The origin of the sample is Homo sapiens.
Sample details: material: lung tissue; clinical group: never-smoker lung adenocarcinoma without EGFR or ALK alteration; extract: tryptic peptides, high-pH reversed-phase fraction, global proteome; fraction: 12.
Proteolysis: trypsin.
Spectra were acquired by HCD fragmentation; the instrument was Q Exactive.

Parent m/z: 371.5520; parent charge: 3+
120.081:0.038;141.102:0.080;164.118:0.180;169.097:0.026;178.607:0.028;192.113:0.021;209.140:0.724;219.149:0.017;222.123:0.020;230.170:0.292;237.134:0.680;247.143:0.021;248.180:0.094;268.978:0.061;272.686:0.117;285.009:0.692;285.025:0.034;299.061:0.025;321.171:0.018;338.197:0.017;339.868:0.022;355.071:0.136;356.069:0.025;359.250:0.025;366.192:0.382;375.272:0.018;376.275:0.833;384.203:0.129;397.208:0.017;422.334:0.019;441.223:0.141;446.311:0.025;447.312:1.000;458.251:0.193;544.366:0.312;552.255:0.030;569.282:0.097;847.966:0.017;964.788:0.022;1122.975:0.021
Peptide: HVFGQPAK(tmt) (99%)
Elemental formula: C49[13C]4H82N13[15N]O12 | Mass error: +0.0 ppm | Share of listed intensity explained: 74% | Backbone bonds with an ion: 6 of 7 | From protein: Coronin-1A (CORO1A, P31146) | Position in protein: 13-20 | Precursor neutral mass: 1111.634 Da | Order not fixed by the main ion series: H1-V2
Labelled peaks: 120.081 -> imm F, 141.102 -> int(PA-CO), 169.097 -> int(PA), 209.140 -> a2, 219.149 -> int(VF-CO), 230.170 -> whole tag, 237.134 -> b2, 247.143 -> int(VF), 272.686 -> y3++, 359.250 -> y1-NH3, 366.192 -> b3-H2O, 376.275 -> y1, 384.203 -> b3, 441.223 -> b4, 447.312 -> y2, 544.366 -> y3, 552.255 -> b5-NH3, 569.282 -> b5